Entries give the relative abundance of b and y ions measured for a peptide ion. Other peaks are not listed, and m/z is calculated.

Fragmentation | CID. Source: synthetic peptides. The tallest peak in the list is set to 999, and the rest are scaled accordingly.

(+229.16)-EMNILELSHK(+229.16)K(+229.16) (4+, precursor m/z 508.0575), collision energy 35
290.87; 80 <y3+++> / 319.88; 40 <y4+++> / 357.57; 110 <y5+++> / 359.21; 70 <b1> / 367.27; 170 <y2++> /
376.28; 140 <y1> / 400.59; 60 <y6+++> / 435.80; 380 <y3++> / 438.28; 160 <y7+++> / 475.98; 30 <y8+++> /
479.32; 709 <y4++> / 490.25; 50 <b2> / 535.86; 579 <y5++> / 551.98; 70 <b10+++> / 557.67; 30 <y10+++> /
600.38; 999 <y6++> / 604.30; 260 <b3> / 648.84; 20 <b9++> / 656.92; 330 <y7++> / 713.46; 20 <y8++> /
717.38; 430 <b4> / 830.46; 70 <b5> / 959.51; 120 <b6> / 1072.59; 10 <b7> / 1159.62; 10 <b8>

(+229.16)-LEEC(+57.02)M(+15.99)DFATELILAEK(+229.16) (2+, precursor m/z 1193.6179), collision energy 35
343.25; 40 <b1> / 376.28; 270 <y1> / 472.30; 220 <b2> / 505.32; 260 <y2> / 573.35; 70 <y8++> /
576.36; 529 <y3> / 601.34; 280 <b3> / 689.44; 639 <y4> / 761.37; 220 <b4> / 802.52; 290 <y5> /
908.41; 50 <b5> / 915.61; 370 <y6> / 1022.49; 20 <y15++> / 1023.43; 579 <b6> / 1044.65; 220 <y7> /
1145.70; 390 <y8> / 1170.50; 150 <b7> / 1216.73; 280 <y9> / 1241.54; 180 <b8> / 1342.59; 50 <b9> /
1363.80; 999 <y10> / 1471.63; 150 <b10> / 1478.83; 160 <y11> / 1584.71; 170 <b11> / 1625.87; 30 <y12> /
1697.80; 210 <b12> / 1785.90; 60 <y13> / 1810.88; 160 <b13> / 1881.92; 70 <b14> / 1914.94; 50 <y14>

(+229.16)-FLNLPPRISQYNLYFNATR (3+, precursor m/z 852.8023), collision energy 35
347.20; 22 <y3> / 377.24; 266 <b1> / 442.73; 133 <y7++> / 461.25; 67 <y4> / 490.32; 200 <b2> /
534.33; 178 <b7++> / 581.29; 89 <y9++> / 590.87; 400 <b8++> / 604.37; 577 <b3> / 608.32; 200 <y5> /
634.39; 133 <b9++> / 645.32; 44 <y10++> / 688.83; 444 <y11++> / 698.42; 133 <b10++> / 717.45; 688 <b4> /
745.38; 999 <y12++> / 771.38; 266 <y6> / 779.95; 333 <b11++> / 814.50; 266 <b5> / 836.97; 821 <b12++> /
871.95; 44 <y14++> / 884.46; 111 <y7> / 893.51; 533 <b13++> / 911.56; 244 <b6> / 920.48; 843 <y15++> /
975.05; 222 <b14++> / 977.02; 311 <y16++> / 998.51; 178 <y8> / 1034.04; 688 <y17++> / 1048.58; 200 <b15++> /
1067.66; 133 <b7> / 1090.58; 821 <y18++> / 1105.60; 222 <b16++> / 1141.12; 311 <b17++> / 1161.57; 178 <y9> /
1180.74; 44 <b8> / 1191.64; 377 <b18++> / 1289.63; 44 <y10> / 1376.66; 111 <y11> / 1395.83; 22 <b10> /
1489.74; 311 <y12>

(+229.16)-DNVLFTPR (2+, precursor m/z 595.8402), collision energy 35
175.12; 77 <y1> / 272.17; 192 <y2> / 345.20; 730 <b1> / 373.22; 115 <y3> / 459.24; 384 <b2> /
520.29; 154 <y4> / 558.31; 653 <b3> / 633.37; 307 <y5> / 671.39; 999 <b4> / 732.44; 230 <y6> /
818.46; 807 <b5> / 846.48; 960 <y7> / 919.51; 730 <b6> / 1016.56; 115 <b7>

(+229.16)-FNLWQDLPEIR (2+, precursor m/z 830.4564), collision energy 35
288.20; 160 <y2> / 377.24; 40 <b1> / 491.28; 70 <b2> / 514.30; 90 <y4> / 604.37; 90 <b3> /
627.38; 999 <y5> / 742.41; 30 <y6> / 790.44; 70 <b4> / 870.47; 50 <y7> / 918.50; 50 <b5> /
1033.53; 969 <b6> / 1056.55; 90 <y8> / 1146.61; 170 <b7> / 1169.63; 30 <y9> / 1283.67; 70 <y10> /
1372.71; 150 <b9> / 1485.79; 40 <b10>

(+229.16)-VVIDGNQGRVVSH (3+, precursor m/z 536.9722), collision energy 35
156.08; 60 <y1> / 243.11; 60 <y2> / 329.24; 30 <b1> / 342.18; 30 <y3> / 391.72; 20 <y7++> /
428.31; 50 <b2> / 441.25; 10 <y4> / 477.25; 230 <y9++> / 541.39; 20 <b3> / 584.84; 40 <b9++> /
634.37; 120 <b10++> / 640.84; 20 <y12++> / 654.37; 60 <y6> / 656.42; 270 <b4> / 683.90; 569 <b11++> /
713.44; 110 <b5> / 727.42; 999 <b12++> / 782.43; 20 <y7> / 827.48; 10 <b6>

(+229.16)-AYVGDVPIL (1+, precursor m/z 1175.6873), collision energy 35
464.27; 60 <b2> / 563.34; 70 <b3> / 620.36; 30 <b4> / 735.39; 999 <b5> / 834.46; 869 <b6> /
931.51; 40 <b7> / 1044.59; 220 <b8>

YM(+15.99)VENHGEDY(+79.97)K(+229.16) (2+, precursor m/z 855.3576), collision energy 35
311.11; 90 <b2> / 376.28; 160 <y1> / 410.17; 70 <b3> / 529.23; 130 <y6++> / 539.22; 160 <b4> /
546.21; 20 <b9++> / 586.25; 170 <y7++> / 619.31; 949 <y2> / 650.77; 110 <y8++> / 653.26; 70 <b5> /
667.72; 30 <b10++> / 700.31; 869 <y9++> / 734.33; 300 <y3> / 773.83; 120 <y10++> / 790.32; 390 <b6> /
847.34; 420 <b7> / 863.37; 10 <y4> / 920.40; 999 <y5> / 976.38; 110 <b8> / 1057.46; 430 <y6> /
1091.41; 490 <b9> / 1171.50; 270 <y7> / 1300.54; 30 <y8> / 1334.44; 50 <b10> / 1399.61; 40 <y9>

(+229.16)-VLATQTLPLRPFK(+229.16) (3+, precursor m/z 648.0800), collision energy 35
310.70; 33 <y3++> / 329.24; 400 <b1> / 376.28; 233 <y1> / 442.32; 266 <b2> / 493.82; 166 <y6++> /
513.36; 300 <b3> / 523.34; 67 <y2> / 550.36; 67 <y7++> / 600.89; 133 <y8++> / 614.41; 200 <b4> /
620.40; 999 <y3> / 661.92; 233 <b10++> / 664.92; 133 <y9++> / 715.44; 466 <y10++> / 742.47; 200 <b5> /
750.96; 433 <y11++> / 776.50; 33 <y4> / 783.98; 67 <b12++> / 807.50; 899 <y12++> / 843.51; 300 <b6> /
956.60; 266 <b7> / 986.63; 366 <y6> / 1099.72; 33 <y7> / 1166.73; 33 <b9> / 1200.77; 67 <y8>

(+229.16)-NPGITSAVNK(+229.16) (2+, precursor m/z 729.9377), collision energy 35
344.21; 669 <b1> / 376.28; 110 <y1> / 441.27; 30 <b2> / 481.30; 10 <y7++> / 490.32; 250 <y2> /
498.29; 100 <b3> / 558.33; 210 <y9++> / 589.39; 180 <y3> / 611.37; 330 <b4> / 660.42; 120 <y4> /
712.42; 320 <b5> / 747.46; 200 <y5> / 799.45; 70 <b6> / 848.50; 390 <y6> / 870.49; 100 <b7> /
961.59; 60 <y7> / 969.56; 120 <b8> / 1018.61; 70 <y8> / 1083.60; 60 <b9> / 1115.66; 999 <y9>